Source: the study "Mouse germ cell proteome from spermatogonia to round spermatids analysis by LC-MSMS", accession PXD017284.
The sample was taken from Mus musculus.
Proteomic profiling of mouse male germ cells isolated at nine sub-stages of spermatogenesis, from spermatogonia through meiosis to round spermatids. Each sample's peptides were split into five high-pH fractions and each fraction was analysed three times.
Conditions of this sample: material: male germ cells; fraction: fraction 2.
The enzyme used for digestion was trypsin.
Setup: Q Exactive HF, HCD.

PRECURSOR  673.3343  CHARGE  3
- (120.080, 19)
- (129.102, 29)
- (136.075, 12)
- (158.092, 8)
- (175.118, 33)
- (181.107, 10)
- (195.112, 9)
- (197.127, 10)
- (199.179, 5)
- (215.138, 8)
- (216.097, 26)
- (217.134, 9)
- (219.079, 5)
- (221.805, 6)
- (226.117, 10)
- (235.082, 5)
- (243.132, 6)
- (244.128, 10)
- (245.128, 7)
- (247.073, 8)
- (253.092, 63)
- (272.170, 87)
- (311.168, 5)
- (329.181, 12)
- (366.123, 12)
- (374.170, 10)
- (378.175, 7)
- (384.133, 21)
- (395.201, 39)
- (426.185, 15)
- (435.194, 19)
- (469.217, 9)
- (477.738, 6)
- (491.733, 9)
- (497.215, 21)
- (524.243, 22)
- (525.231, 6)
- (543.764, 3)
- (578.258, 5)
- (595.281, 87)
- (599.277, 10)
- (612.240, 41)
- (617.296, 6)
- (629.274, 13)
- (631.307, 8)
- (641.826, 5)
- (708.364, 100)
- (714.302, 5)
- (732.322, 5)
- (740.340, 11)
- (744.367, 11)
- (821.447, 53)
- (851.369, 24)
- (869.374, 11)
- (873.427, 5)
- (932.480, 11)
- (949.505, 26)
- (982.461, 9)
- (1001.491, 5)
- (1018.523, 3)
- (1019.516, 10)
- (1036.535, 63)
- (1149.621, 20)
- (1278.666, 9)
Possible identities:
1) HDMLDKEISQLIAEGYR, confident, 99%
Modifications: none | Theoretical neutral mass: 2016.9939 Da | Matched intensity: 75% | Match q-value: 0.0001 | Protein's organism: Mus musculus | Residues whose order the peaks leave open: H1-D2, G15-Y16
What each peak is: Imm-Y = 136.075; y1-NH3 = 158.092; y1 = 175.118; internal EI-CO = 215.138; internal SQ = 216.097; internal DM-CO = 219.079; b2-H2O = 235.082; internal EI = 243.132; internal DK = 244.128; internal DM = 247.073; b2 = 253.092; internal ISQ-H2O = 311.168; internal ISQ = 329.181; b3-H2O = 366.123; y3-NH3 = 378.175; b3 = 384.133; y3 = 395.201; b7-H2O++ = 426.185; b7++ = 435.194; a4 = 469.217; b8++ = 491.733; b4 = 497.215; y4 = 524.243; y5-NH3 = 578.258; y5 = 595.281; b10++ = 599.277; b5 = 612.240; y6 = 708.364; b6 = 740.340; y7 = 821.447; b7-H2O = 851.369; b7 = 869.374; y8-NH3 = 932.480; y8 = 949.505; b8 = 982.461; y9-H2O = 1018.523; y9-NH3 = 1019.516; y9 = 1036.535; y10 = 1149.621; y11 = 1278.666